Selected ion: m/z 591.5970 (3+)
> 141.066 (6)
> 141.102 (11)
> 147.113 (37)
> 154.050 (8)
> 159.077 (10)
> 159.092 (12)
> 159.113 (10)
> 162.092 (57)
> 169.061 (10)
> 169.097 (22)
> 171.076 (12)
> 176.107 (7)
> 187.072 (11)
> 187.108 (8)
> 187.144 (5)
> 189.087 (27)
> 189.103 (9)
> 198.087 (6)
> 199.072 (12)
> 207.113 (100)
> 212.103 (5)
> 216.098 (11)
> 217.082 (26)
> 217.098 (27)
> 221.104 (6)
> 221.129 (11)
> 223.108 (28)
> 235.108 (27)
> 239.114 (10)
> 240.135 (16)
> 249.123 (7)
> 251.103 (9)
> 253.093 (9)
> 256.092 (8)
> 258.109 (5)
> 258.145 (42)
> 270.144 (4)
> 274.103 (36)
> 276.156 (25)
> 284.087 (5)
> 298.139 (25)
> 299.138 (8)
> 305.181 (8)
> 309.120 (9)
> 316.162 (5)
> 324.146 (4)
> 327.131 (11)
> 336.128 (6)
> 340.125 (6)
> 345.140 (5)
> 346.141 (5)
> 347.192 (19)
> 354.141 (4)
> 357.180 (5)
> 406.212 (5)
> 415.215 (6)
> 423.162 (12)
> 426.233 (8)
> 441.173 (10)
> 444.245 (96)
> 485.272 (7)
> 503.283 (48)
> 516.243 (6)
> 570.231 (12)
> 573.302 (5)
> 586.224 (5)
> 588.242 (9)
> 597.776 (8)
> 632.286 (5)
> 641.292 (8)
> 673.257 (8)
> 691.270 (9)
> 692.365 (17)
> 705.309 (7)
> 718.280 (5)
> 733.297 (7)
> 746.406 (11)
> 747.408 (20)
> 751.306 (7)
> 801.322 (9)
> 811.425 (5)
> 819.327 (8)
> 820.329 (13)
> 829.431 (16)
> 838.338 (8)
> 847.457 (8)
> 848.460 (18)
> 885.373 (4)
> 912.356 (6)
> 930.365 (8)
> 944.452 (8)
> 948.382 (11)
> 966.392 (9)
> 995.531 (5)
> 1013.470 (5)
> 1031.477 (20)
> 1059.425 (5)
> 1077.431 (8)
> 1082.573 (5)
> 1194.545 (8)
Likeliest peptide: FSEGASYSDHTFPAEK (confidence 99%)
Modifications: none | Calculated mass: 1771.7689 Da | Bond coverage: 11 of 15 | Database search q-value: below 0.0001 | From protein: Coagulation factor V (F5, F7DZ01) | Measured neutral mass: 1771.769 Da | Residues whose order the peaks leave open: F1-S2, E3-A5, T11-F12
Peak labels:
147.113,y1
276.156,y2
347.192,y3
444.245,y4
692.365,y6
415.215,y7++
944.452,y8
1031.477,y9
516.243,y9++
1194.545,y10
597.776,y10++
641.292,y11++
235.108,b2
258.145,y2-H2O
426.233,y4-H2O
573.302,y5-H2O
406.212,y7-H2O++
1013.470,y9-H2O
632.286,y11-H2O++
217.098,b2-H2O
346.141,b3-H2O
207.113,a2
198.087,internal-GAS-H2O
216.098,internal-GAS
256.092,internal-SEG-H2O
258.109,internal-EGA
274.103,internal-SEG
298.139,internal-PAE
336.128,internal-DHT-H2O
340.125,internal-SDH
345.140,internal-SEGA
354.141,internal-DHT
441.173,internal-SDHT
Further peaks fit a co-eluting peptide: VSFTGSVPTGTK [z=2] - b2 187.108, y3 305.181, y5 503.283, y8 746.406, y9 847.457

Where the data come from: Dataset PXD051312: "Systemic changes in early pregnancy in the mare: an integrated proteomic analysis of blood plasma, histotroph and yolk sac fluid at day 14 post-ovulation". The sample was obtained from Equus caballus. Plasma lysed in Na2CO3 with inhibitors, sonicated, urea/thiourea denatured, reduced (DTT), alkylated (iodoacetamide), Lys-C/trypsin digested, lipids precipitated with formic acid, desalted; processed in batches of 12; LC-MS/MS on Orbitrap (Exactive Plus / Exploris 480). Cleavage enzyme: trypsin. Dissociation method: HCD.